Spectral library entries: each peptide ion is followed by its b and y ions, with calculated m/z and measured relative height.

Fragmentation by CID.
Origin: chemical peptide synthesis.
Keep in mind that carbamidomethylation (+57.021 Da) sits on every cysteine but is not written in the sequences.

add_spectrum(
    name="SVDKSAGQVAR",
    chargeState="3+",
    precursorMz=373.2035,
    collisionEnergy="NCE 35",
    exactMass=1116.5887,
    mz_values=[466.2514, 187.1077, 345.2245, 246.1561, 294.6530, 301.1745, 408.7379, 515.7856, 387.1931],
    intensity_values=[100, 8, 5, 4, 4, 3, 2, 2, 1],
    annotation=["y9++", "b2", "y3", "y2", "b6++", "y6++", "y8++", "y10++", "b8++"]
)

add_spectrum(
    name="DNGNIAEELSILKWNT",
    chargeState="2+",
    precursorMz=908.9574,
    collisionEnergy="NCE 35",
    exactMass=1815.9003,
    mz_values=[849.4283, 548.2827, 774.4509, 661.3668, 861.4828, 1269.6321, 792.4069, 843.3479, 851.4440, 1156.5481, 1303.6892, 956.4319, 765.9117, 1397.7271, 420.1878, 794.4225, 1103.6095, 1583.8064, 1043.4640, 714.3053, 1232.6521, 699.3672, 974.5670, 514.2256, 708.8903, 401.1415, 552.3084, 585.2627, 652.3483, 1416.7733, 616.8297, 1587.8376, 487.7871],
    intensity_values=[100, 35, 32, 30, 30, 29, 24, 23, 22, 13, 13, 12, 11, 11, 10, 10, 10, 10, 9, 8, 8, 7, 7, 6, 6, 4, 3, 3, 3, 3, 2, 2, 1],
    annotation=["b15++", "y4", "y6", "y5", "y7", "b12", "b14++", "b8", "y15++", "b11", "y11", "b9", "y13++", "b13", "y3", "y14++", "y9", "b14", "b10", "b7", "y10", "b13++", "y8", "b5", "y12++", "b4", "y9++", "b6", "y11++", "y12", "y10++", "y14", "y8++"]
)

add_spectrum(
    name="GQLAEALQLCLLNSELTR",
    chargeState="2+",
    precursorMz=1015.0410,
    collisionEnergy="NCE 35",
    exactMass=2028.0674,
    mz_values=[1105.5670, 719.3682, 1218.6511, 924.5149, 1346.7097, 832.4523, 1310.7137, 945.5364, 605.3253, 811.4308, 683.3723, 1197.6296, 1084.5455, 1459.7937, 1424.7566, 389.2507, 518.2933, 1530.8308, 1511.7887, 922.5009, 570.2882, 865.9589, 1659.8734, 1753.9153, 1640.8312, 499.2511, 553.2872, 830.4404, 986.5302, 1854.9630, 370.2085, 299.1714, 1730.9105],
    intensity_values=[100, 99, 61, 57, 52, 51, 51, 41, 39, 31, 26, 24, 19, 15, 14, 13, 13, 12, 10, 8, 7, 7, 7, 7, 6, 4, 4, 4, 3, 3, 2, 1, 1],
    annotation=["y9", "y6", "y10", "b9", "y11", "y7", "b12", "y8", "y5", "b8", "b7", "b11", "b10", "y12", "b13", "y3", "y4", "y13", "b14", "y16++", "b6", "y15++", "y14", "b16", "b15", "b5", "y9++", "y14++", "y17++", "b17", "b4", "b3", "y15"]
)

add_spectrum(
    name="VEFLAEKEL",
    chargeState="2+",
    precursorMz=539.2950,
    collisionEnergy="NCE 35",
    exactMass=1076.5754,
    mz_values=[849.4716, 473.7477, 589.3192, 946.4880, 229.1183, 702.4033, 518.2820, 376.1867, 489.2708, 817.4454, 689.3505, 389.2395, 425.2395, 560.3079, 261.1445, 409.2263, 978.5142],
    intensity_values=[100, 62, 61, 58, 53, 29, 27, 25, 25, 21, 20, 18, 17, 14, 8, 5, 3],
    annotation=["y7", "b8++", "y5", "b8", "b2", "y6", "y4", "b3", "b4", "b7", "b6", "y3", "y7++", "b5", "y2", "b7++", "y8"]
)